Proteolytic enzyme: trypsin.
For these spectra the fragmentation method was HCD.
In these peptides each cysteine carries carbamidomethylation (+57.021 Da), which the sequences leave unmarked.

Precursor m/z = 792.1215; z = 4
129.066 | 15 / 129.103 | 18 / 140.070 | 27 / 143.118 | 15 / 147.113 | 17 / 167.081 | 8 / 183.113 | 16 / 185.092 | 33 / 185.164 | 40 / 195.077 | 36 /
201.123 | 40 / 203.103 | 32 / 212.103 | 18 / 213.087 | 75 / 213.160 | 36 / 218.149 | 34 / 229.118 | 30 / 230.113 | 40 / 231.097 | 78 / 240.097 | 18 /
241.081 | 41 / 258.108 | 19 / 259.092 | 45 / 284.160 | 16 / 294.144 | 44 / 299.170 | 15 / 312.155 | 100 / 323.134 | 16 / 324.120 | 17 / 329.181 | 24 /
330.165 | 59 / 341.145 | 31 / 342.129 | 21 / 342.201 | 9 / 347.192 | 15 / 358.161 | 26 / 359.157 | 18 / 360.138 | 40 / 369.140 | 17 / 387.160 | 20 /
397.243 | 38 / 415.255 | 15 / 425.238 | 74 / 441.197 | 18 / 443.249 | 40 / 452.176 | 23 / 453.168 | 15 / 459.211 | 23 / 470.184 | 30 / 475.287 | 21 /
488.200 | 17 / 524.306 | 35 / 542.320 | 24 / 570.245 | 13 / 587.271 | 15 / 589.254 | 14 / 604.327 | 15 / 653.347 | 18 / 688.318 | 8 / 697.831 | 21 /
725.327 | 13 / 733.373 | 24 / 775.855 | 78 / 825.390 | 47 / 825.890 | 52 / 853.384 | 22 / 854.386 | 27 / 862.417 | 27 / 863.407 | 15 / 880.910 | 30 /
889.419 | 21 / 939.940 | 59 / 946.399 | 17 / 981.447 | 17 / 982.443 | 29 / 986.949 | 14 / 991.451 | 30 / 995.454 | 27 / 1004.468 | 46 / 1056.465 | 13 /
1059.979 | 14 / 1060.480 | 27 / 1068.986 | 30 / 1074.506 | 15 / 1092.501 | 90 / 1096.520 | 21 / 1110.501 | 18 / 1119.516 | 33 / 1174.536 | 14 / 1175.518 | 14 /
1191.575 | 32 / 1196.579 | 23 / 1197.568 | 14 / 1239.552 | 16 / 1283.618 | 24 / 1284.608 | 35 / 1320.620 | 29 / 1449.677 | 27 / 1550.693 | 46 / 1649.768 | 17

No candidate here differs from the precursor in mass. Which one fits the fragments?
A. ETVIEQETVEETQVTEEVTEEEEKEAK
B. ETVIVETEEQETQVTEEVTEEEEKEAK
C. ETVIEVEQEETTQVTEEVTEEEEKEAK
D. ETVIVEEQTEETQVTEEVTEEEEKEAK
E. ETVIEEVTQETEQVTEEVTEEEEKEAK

D fits best.

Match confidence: very strong, 99%
Fragment annotation: 129.103 is y1-H2O, 147.113 is y1, 185.164 is int VI-CO, 201.123 is y2-NH3, 203.103 is a2, 212.103 is int QT-H2O, 213.087 is b2-H2O, 213.160 is int VI, 218.149 is y2, 229.118 is int VE, 230.113 is int QT, 231.097 is b2, 240.097 is int EQ-H2O, 241.081 is int EE-H2O, 258.108 is int EQ, 259.092 is int EE, 312.155 is b3-H2O, 329.181 is y3-H2O, 330.165 is b3, 341.145 is int EQT-H2O, 342.129 is int TEE-H2O, 342.201 is int IVE, 347.192 is y3, 358.161 is int VEE, 359.157 is int EQT, 360.138 is int TEE, 415.255 is a4, 425.238 is b4-H2O, 443.249 is b4, 459.211 is int VTEE, 475.287 is y4, 488.200 is int EEQT, 524.306 is b5-H2O, 542.320 is b5, 604.327 is y5, 653.347 is b6-H2O, 725.327 is y12^2+, 733.373 is y6, 775.855 is y13^2+, 825.390 is y14^2+, 825.890 is y14^2+ M+1, 862.417 is y7, 880.910 is y15-NH3^2+, 889.419 is y15^2+, 939.940 is y16^2+, 991.451 is y8, 995.454 is y17-H2O^2+, 1004.468 is y17^2+, 1059.979 is y18-H2O^2+, 1060.480 is y18-NH3^2+, 1068.986 is y18^2+, 1074.506 is y9-H2O, 1092.501 is y9, 1110.501 is y19-H2O^2+, 1119.516 is y19^2+, 1174.536 is y10-NH3, 1191.575 is y10, 1239.552 is y21-NH3^2+, 1320.620 is y11, 1449.677 is y12, 1550.693 is y13, 1649.768 is y14